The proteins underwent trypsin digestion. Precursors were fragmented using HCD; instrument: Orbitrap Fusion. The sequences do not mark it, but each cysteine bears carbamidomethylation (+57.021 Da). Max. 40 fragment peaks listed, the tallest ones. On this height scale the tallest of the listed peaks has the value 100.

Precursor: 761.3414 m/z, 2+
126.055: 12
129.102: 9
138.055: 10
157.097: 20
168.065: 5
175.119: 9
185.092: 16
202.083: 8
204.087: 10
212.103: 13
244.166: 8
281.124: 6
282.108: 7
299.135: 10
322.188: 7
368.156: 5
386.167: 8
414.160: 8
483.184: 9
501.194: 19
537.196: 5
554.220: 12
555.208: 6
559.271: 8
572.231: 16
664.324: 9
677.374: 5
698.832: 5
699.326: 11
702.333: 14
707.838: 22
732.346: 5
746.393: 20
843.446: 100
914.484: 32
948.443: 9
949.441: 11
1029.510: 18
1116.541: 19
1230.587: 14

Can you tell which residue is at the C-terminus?
R (arginine).

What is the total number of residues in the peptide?
14 residues.

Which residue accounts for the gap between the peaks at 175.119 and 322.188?
Observed 147.069, residue mass 147.068, matched to phenylalanine (F).

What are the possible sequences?
#1 SPNSDAP[Oxidation]CANGIFR | 90%

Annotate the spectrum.
157.10: a(2) | 175.12: y(1) | 185.09: b(2) | 281.12: b(3)-18 | 282.11: b(3)-17 | 299.14: b(3) | 322.19: y(2) | 368.16: b(4)-18 | 386.17: b(4) | 414.16: int(PNSD) | 483.18: b(5)-18 | 501.19: b(5) | 554.22: b(6)-18 | 555.21: b(6)-17 | 572.23: b(6) | 677.37: y(6)

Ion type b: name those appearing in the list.
b2, b3, b4, b5 and b6.

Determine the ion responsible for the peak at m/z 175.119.
The m/z 175.119 peak is y(1), meaning the last residue (R), charge 1+.

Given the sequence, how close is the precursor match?
+0.3 ppm, based on a calculated m/z of 761.3412.